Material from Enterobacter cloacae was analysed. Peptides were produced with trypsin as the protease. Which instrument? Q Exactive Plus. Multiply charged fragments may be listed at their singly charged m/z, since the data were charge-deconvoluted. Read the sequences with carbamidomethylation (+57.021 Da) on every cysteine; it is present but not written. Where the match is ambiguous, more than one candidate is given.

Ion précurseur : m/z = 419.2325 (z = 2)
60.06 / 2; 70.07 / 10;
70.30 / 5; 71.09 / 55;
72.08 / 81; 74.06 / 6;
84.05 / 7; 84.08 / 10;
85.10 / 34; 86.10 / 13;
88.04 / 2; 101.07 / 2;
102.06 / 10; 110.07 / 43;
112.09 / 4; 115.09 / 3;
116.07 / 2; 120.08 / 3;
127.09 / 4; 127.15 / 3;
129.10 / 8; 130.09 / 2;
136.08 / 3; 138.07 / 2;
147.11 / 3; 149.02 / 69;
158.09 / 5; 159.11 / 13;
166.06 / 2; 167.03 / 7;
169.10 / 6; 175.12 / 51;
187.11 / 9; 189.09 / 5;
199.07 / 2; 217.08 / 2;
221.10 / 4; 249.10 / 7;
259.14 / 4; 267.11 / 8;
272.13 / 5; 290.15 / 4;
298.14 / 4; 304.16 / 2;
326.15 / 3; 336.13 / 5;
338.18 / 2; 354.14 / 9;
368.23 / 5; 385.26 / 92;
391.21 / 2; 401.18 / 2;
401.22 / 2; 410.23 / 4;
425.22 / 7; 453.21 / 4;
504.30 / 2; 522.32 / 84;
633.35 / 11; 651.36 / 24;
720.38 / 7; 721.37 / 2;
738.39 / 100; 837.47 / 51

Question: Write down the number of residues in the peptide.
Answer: 7 residues in total.

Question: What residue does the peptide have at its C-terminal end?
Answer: Arginine [R].

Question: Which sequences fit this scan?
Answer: VSEHPIR (99%)

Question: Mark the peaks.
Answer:
738.39 y6
385.26 y3
522.32 y4
72.08 Imm-V
175.12 y1
110.07 Imm-H
651.36 y5
159.11 a2
86.10 Imm-L/I
633.35 y5-H2O
70.07 Imm-P
102.06 Imm-E
354.14 SEH internal
187.11 b2
267.11 EH internal
84.05 Imm-E-H2O
425.22 a4
249.10 EH-H2O internal
720.38 y6-H2O
169.10 b2-H2O
158.09 y1-NH3
336.13 SEH-H2O internal
189.09 SE-CO internal
368.23 y3-NH3
453.21 b4
112.09 Imm-R-NH3
410.23 p-H2O++
298.14 b3-H2O
199.07 SE-H2O internal
217.08 SE internal
721.37 y6-NH3

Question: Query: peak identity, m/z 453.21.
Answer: m/z 453.21 is b4: the first 4 residues (VSEH), charge 1+.